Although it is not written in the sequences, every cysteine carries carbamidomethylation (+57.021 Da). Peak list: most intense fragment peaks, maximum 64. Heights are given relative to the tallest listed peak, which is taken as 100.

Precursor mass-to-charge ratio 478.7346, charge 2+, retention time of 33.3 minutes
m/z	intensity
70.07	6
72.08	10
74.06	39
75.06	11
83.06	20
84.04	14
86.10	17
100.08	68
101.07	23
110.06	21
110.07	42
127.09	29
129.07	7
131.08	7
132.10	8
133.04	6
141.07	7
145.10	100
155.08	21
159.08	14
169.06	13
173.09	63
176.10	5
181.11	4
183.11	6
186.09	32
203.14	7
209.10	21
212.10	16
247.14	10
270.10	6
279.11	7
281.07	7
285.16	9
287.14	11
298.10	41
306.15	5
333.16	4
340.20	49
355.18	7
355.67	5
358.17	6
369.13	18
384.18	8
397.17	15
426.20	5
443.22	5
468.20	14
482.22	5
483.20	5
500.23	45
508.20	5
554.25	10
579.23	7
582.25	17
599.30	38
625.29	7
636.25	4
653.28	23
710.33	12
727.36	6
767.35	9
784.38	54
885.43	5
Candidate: ATGQVCHAL
Certainty: 0.99
Modified residues: only the fixed ones; Precursor error: +0.1 ppm; Organism: Homo sapiens; Stretches of unproven order: none
Matched peaks:
72.08 → immonium V
74.06 → immonium T
84.04 → immonium Q-NH3
86.10 → immonium L/I
101.07 → immonium Q
110.07 → immonium H
131.08 → internal TG-CO
132.10 → y1
133.04 → immonium C(cam)
141.07 → internal TG-H2O
145.10 → a2
155.08 → b2-H2O
159.08 → internal TG
173.09 → b2
181.11 → internal HA-CO
186.09 → internal GQ
203.14 → y2
209.10 → internal HA
212.10 → b3-H2O
270.10 → internal CH-CO
285.16 → internal GQV
287.14 → internal TGQ
298.10 → internal CH
340.20 → y3
358.17 → b4
369.13 → internal CHA
384.18 → y7-NH3 2+
397.17 → internal VCH
443.22 → y8 2+
468.20 → internal VCHA
482.22 → y4-H2O
500.23 → y4
599.30 → y5
710.33 → y6-NH3
727.36 → y6
767.35 → y7-NH3
784.38 → y7
885.43 → y8

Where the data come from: Origin (species): Homo sapiens. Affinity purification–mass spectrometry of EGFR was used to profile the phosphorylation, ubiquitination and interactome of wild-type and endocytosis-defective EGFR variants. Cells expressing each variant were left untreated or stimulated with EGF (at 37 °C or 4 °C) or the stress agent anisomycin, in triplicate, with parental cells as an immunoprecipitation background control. The sample: material: cells; genotype: wild type EGFR; treatment: EGF; extract: EGFR immunoprecipitate; method: AP-MS, Q Exactive. Precursor fragmentation: HCD.